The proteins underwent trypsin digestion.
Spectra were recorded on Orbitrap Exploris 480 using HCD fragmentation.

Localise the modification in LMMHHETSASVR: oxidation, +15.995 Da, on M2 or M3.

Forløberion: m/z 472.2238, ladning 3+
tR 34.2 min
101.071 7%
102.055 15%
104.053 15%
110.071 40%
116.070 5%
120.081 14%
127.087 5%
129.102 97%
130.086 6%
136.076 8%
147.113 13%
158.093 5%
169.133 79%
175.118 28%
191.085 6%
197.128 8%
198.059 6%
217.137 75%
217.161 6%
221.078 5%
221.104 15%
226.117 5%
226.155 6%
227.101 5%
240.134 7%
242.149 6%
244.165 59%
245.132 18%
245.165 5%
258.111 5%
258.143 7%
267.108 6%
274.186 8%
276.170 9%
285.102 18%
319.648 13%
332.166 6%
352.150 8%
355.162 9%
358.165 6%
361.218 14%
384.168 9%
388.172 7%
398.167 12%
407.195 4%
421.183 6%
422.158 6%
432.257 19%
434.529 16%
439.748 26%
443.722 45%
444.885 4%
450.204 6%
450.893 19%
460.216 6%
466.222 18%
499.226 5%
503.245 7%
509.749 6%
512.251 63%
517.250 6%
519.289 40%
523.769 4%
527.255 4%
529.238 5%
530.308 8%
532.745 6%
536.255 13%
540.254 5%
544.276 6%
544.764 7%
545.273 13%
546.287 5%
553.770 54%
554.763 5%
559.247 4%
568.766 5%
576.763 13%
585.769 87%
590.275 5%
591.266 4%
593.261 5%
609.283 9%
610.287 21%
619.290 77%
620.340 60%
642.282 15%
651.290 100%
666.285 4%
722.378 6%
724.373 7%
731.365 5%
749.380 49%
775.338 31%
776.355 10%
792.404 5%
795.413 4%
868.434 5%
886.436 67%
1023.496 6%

site: M3 | peptide: LMM[Oxidation]HHETSASVR. The signal assigned to b2 at 245.132 and y10^2+ at 585.769 is compatible with M3 and not with M2.

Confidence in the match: secure
Fragment matches:
102.055: imm(E)
104.053: imm(M)
110.071: imm(H)
158.093: y1-17
175.118: y1
217.137: a2
240.134: int(ASV-18)
245.132: b2
258.143: int(ASV)
267.108: int(HE)
274.186: y2
285.102: int(M[Oxidation]H)
361.218: y3
398.167: b6^2+
422.158: int(M[Oxidation]HH)
432.257: y4
434.529: y11^3+
443.722: y8^2+
450.893: precursor-64^3+
466.222: precursor-18^3+
503.245: y9-18^2+
512.251: y9^2+
519.289: y5
553.770: y10-64^2+
576.763: y10-18^2+
585.769: y10^2+
619.290: y11-64^2+
620.340: y6
642.282: y11-18^2+
651.290: y11^2+
666.285: b5
731.365: y7-18
749.380: y7
868.434: y8-18
886.436: y8
1023.496: y9